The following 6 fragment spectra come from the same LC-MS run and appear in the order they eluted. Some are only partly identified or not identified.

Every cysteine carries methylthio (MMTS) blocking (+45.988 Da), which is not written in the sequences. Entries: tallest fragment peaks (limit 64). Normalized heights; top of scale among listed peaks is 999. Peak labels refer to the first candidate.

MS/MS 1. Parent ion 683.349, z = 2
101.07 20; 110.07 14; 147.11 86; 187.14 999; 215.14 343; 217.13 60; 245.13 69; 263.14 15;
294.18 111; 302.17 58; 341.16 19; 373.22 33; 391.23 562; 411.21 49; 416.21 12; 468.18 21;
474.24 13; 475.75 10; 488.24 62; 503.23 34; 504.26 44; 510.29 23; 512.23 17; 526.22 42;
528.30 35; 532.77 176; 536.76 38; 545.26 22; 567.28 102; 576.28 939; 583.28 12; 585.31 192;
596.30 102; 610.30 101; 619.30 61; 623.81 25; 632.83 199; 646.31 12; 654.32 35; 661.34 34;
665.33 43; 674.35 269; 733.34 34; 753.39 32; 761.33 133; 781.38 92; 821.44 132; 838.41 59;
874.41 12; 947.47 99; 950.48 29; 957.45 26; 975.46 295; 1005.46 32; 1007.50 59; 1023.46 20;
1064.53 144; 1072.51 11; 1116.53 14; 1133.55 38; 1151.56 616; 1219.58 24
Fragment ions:
y1	147.11
y8	950.48
y8²⁺	475.75
y9	1064.53
y9²⁺	532.77
y10	1151.56
y10²⁺	576.28
b2	215.14
b3	302.17
b4	416.21
b7	733.34
b11	1219.58
y10-H2O	1133.55
y10-H2O²⁺	567.28
a2	187.14
p-H2O²⁺	674.35
Ranking:
#1 LTSNDTTLIEMK [long shot, 30%]

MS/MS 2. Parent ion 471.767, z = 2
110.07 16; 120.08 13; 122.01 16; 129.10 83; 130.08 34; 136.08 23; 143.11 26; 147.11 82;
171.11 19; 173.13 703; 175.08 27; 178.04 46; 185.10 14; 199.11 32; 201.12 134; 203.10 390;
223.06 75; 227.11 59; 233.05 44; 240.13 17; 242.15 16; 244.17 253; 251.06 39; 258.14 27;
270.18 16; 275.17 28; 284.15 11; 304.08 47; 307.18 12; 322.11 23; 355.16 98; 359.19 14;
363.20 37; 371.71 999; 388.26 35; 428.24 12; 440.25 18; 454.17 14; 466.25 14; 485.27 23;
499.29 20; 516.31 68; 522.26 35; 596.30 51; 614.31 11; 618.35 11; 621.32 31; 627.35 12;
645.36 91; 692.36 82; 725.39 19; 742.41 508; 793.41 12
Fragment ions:
y1	147.11
y2	275.17
y3	388.26
y4	516.31
y5	645.36
y6	742.41
y6²⁺	371.71
b2	201.12
y4-NH3	499.29
y5-H2O	627.35
y6-NH3	725.39
y6-NH3²⁺	363.20
a2	173.13
a3	270.18
internal PEQ	355.16
internal PEQLQ	596.30
Ranking:
#1 SLPEQLQK [very likely, 95%]
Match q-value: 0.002

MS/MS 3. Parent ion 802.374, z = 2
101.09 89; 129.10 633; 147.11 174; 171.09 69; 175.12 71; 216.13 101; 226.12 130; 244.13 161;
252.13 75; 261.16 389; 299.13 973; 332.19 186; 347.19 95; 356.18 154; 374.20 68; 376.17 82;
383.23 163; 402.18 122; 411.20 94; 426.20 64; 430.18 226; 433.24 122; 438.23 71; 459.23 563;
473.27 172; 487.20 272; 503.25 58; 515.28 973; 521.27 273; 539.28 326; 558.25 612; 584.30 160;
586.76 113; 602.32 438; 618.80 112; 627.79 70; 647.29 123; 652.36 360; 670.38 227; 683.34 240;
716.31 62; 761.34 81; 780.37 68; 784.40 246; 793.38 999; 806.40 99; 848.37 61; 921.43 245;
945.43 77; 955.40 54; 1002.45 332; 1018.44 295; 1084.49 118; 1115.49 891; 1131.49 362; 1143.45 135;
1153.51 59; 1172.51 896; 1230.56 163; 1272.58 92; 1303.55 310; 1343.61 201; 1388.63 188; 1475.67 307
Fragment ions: no ion series assigned
Ranking: not identified

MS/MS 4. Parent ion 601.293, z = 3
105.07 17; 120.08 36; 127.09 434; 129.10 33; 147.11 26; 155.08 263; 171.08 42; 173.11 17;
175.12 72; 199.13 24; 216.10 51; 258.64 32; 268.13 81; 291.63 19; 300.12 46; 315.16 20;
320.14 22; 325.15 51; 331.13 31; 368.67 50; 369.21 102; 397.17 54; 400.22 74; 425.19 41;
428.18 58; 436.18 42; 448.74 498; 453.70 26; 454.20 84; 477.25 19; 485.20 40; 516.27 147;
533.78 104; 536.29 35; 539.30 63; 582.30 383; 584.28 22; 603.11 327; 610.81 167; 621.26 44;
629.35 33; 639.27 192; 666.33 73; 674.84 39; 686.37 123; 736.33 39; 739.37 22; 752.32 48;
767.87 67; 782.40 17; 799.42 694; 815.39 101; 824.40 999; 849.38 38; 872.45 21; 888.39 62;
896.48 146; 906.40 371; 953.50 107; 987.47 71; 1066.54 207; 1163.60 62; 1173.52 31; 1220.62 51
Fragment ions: no ion series assigned
Ranking: unidentified

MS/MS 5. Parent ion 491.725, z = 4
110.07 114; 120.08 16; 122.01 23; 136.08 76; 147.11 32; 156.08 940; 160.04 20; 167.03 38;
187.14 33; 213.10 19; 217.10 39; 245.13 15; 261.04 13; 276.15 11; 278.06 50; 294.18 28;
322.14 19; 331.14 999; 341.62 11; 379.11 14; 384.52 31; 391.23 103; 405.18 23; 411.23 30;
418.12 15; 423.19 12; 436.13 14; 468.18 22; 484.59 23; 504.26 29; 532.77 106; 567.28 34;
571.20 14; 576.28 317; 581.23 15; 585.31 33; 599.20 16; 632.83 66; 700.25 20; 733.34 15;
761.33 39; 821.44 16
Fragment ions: no ion series assigned
Ranking: no reliable match

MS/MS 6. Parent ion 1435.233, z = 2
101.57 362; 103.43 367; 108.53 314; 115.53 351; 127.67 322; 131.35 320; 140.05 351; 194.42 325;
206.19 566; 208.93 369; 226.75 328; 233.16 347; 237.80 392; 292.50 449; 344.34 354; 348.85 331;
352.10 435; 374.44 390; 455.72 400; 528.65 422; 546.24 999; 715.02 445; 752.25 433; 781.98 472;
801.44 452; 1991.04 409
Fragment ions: no ion series assigned
Ranking: unknown

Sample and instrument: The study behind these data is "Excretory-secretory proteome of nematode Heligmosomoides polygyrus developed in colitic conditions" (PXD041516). The sample under study is from Heligmosomoides polygyrus bakeri. Recorded for this sample: material: excretory-secretory products; time: L4 stage (6 days post infection). The enzyme used for digestion was trypsin. MS/MS acquired on LTQ Orbitrap Elite.